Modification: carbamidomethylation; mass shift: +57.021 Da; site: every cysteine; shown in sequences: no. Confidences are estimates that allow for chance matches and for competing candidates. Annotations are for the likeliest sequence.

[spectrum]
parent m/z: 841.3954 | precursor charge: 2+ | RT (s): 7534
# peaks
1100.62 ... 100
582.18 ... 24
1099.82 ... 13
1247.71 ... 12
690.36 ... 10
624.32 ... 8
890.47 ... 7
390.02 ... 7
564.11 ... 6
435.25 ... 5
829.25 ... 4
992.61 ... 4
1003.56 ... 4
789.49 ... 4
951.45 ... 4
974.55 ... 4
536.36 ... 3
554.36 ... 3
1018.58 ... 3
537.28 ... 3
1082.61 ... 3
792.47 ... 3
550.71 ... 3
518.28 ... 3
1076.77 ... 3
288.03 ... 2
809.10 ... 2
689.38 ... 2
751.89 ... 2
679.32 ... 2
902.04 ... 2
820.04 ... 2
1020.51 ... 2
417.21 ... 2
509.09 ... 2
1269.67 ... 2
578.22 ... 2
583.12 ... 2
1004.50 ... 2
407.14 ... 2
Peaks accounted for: b3 at 288.03, b4-18 at 417.21, b4 at 435.25, a5 at 554.36, b5 at 582.18, b5 13C at 583.12, y10^2+ at 624.32, b6 at 679.32, y5 at 690.36, y6 at 789.49, b7 at 792.47, y7 at 890.47, b9-18 at 974.55, b9 at 992.61, y8 at 1003.56, y8 13C at 1004.50, y9-18 at 1082.61, y9 at 1100.62, y10 at 1247.71, b11 at 1269.67
Rank 1: DGDFFPLTVNYEEK(+8) (prob. 0.99)
Modified residues: a heavy SILAC label on K14
Molecular formula: C71[13C]6H108N14[15N]2O26
Mass error: -0.0 ppm
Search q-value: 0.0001
Taxon: Staphylococcus aureus
Observed mass: 1680.776 Da
Order taken from the database: D1-D3, N10-Y11, E12-K14

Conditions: Material from Staphylococcus aureus subsp. aureus str. Newman was analysed. Protease used: trypsin. For these spectra the fragmentation method was CID. Fragment masses are of low resolution, good to about 0.5 m/z.